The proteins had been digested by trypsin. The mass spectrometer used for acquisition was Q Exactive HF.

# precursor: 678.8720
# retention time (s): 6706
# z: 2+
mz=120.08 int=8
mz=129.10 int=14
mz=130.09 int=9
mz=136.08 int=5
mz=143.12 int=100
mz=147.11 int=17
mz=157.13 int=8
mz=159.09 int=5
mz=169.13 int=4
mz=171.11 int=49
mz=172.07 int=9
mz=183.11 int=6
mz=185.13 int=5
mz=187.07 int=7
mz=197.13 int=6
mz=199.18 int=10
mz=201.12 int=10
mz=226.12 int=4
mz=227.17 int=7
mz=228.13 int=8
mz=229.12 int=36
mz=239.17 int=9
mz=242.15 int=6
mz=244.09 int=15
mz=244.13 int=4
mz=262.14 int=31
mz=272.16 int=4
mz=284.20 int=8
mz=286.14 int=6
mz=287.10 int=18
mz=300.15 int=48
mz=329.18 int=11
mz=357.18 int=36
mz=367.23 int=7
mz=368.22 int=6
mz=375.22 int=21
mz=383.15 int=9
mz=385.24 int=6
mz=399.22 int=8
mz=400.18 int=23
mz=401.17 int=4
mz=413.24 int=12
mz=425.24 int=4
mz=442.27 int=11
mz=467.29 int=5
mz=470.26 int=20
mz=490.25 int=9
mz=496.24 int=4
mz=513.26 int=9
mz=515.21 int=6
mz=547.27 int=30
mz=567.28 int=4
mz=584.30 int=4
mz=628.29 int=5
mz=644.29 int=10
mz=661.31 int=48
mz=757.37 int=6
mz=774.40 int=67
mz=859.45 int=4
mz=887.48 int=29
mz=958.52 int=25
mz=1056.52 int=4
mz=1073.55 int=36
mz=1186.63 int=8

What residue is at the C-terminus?
Lysine, written K.

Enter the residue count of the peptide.
13 residues.

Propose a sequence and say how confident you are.
GIIDAILNGDIDK
Certainty: very high
Runners-up: none

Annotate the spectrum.
mz,ion
147.11,y1
262.14,y2
375.22,y3
490.25,y4
547.27,y5
661.31,y6
774.40,y7
887.48,y8
958.52,y9
1073.55,y10
1186.63,y11
171.11,b2
284.20,b3
399.22,b4
470.26,b5
129.10,y1-H2O
130.09,y1-NH3
244.13,y2-H2O
644.29,y6-NH3
757.37,y7-NH3
1056.52,y10-NH3
143.12,a2
442.27,a5
157.13,AI-CO internal
172.07,NG internal
185.13,AI internal
187.07,DA internal
199.18,II-CO internal
201.12,ID-CO internal
227.17,II internal
228.13,LN internal
229.12,ID internal
286.14,GDI internal
287.10,NGD internal
300.15,IDA internal
400.18,LNGD internal
413.24,IIDA internal

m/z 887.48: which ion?
For m/z 887.48, the assignment is y8: the last 8 residues (ILNGDIDK), charge 1+.